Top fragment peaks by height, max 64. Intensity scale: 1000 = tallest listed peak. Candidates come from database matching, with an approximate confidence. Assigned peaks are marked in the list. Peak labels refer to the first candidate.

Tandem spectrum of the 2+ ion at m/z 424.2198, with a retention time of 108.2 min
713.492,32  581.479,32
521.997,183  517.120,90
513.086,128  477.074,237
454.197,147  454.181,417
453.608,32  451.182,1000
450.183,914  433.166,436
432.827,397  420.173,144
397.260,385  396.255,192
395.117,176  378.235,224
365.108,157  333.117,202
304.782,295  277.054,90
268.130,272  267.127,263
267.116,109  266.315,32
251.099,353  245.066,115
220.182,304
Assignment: none found
Precursor neutral mass: 846.425 Da

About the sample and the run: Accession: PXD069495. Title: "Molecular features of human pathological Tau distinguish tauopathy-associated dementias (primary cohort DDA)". The sample was obtained from Homo sapiens. Conditions of this sample: material: cerebral cortex; clinical group: chronic traumatic encephalopathy; extract: sarkosyl-insoluble fraction. Proteins were proteolysed with trypsin. Mass spectrometer: timsTOF Pro.